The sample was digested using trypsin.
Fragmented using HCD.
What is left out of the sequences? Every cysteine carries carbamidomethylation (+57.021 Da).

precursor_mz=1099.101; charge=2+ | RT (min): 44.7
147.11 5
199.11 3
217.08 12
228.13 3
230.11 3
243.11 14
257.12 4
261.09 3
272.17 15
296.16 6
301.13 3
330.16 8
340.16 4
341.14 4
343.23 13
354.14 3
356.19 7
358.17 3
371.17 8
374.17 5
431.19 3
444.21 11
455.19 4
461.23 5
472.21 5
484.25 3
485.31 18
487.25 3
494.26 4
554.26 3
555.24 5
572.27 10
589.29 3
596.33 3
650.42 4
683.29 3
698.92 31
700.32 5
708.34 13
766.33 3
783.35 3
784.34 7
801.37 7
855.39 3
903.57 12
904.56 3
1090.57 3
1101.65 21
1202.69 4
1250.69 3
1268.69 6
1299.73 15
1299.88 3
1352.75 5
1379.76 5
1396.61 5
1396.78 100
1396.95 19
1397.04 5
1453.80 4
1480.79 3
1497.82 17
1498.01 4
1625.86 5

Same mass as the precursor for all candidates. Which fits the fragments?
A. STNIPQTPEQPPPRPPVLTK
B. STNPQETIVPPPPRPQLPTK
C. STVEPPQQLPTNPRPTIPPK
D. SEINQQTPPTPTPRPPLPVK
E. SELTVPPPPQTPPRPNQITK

Answer: D

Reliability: near certain, 99%
Peak labels: y1 (147.11); b2 (217.08); internal-TPP (296.16); b3 (330.16); internal-QQT-H2O (340.16); y3 (343.23); internal-INQ (356.19); internal-QQT (358.17); internal-NQQ (371.17); b4 (444.21); internal-NQQT (472.21); internal-INQQ (484.25); internal-PPTPT (494.26); b5-H2O (554.26); b5-NH3 (555.24); b5 (572.27); y6 (650.42); b6-NH3 (683.29); y13^2 (698.92); b6 (700.32); b7-NH3 (784.34); b7 (801.37); y8 (903.57)